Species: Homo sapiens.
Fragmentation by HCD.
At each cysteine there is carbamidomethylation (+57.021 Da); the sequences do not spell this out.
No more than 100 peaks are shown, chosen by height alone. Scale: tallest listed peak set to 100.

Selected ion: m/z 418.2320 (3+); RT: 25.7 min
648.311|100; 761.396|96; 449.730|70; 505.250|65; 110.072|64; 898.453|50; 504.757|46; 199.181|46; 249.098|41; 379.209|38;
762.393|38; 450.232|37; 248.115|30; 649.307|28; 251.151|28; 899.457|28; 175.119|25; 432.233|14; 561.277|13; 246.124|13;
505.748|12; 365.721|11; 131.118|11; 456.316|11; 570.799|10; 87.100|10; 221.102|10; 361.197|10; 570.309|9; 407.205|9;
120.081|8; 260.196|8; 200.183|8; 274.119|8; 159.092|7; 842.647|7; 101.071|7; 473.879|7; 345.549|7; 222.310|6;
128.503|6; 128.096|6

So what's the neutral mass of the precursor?
1251.674 Da, found by subtracting 1.00728 from the m/z and multiplying the difference by 3.

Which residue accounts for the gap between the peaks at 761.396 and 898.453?
Gap: 137.057 | Match: histidine (H) | Residue mass: 137.059

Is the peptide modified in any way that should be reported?
No, none.

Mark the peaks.
y1 +R 175.12, y2 +W 361.20, y3 +A 432.23, y4 +E 561.28, y5 +S 648.31, y6 +L 761.40, y7 +H 898.45, y7++ 449.73, y9++ +LQ 570.31, y8-H2O++ 504.76, y8-NH3++ 505.25, a2 199.18, internal HL 251.15, internal LQH 379.21, imm Q 101.07, imm H 110.07, imm W 159.09, a2 13C 200.18, y7++ 13C 450.23, y8-NH3++ 13C 505.75, y6 13C 762.39, y7 13C 899.46

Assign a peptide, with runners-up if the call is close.
ILQHLSEAWR (firm)

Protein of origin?
Pre-mRNA-processing-splicing factor 8 (PRPF8, Q6P2Q9), residues 709 to 718.

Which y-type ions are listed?
y1, y2, y3, y4, y5, y6, y7 and y9.

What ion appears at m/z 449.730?
The ion observed at m/z 449.730 is y7++. It represents the last 7 residues (HLSEAWR), charge 2+.

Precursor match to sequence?
The m/z calculates to 418.2314, so the error is +1.4 ppm.